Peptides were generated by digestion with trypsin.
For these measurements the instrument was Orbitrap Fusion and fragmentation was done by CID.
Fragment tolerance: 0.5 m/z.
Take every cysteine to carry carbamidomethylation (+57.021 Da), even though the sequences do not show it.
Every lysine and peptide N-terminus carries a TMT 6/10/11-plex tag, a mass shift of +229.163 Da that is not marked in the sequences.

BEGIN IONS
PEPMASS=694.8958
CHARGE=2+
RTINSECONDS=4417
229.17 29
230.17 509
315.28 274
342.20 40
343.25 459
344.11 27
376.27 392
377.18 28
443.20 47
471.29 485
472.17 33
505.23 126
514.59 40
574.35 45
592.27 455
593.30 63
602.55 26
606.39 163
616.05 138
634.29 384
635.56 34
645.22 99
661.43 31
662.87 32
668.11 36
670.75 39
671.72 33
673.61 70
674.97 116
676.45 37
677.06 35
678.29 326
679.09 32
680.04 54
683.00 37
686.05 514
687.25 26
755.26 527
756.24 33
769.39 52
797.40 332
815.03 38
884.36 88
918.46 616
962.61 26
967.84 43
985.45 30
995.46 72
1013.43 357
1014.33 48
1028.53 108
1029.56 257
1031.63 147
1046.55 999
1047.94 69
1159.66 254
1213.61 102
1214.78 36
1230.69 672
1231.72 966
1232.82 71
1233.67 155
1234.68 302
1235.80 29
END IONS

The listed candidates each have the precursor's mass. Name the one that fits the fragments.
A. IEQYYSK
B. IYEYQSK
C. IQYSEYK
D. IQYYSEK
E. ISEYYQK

Choose D, IQYYSEK. The matched b and y ions number 5 for A, 5 for B, 9 for C, 12 for D and 4 for E.

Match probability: 99%
Fragment assignments: a1 (315.28) | b1 (343.25) | y1 (376.27) | y1 isotope (377.18) | a2 (443.20) | b2 (471.29) | b2 isotope (472.17) | y2 (505.23) | y3-H2O (574.35) | y3 (592.27) | y3 isotope (593.30) | a3 (606.39) | b3 (634.29) | parent-H2O 2+ (686.05) | y4 (755.26) | y4 isotope (756.24) | a4 (769.39) | b4 (797.40) | b5 (884.36) | y5 (918.46) | a6 (985.45) | b6-H2O (995.46) | b6 (1013.43) | b6 isotope (1014.33) | y6-H2O (1028.53) | y6-NH3 (1029.56) | y6 (1046.55)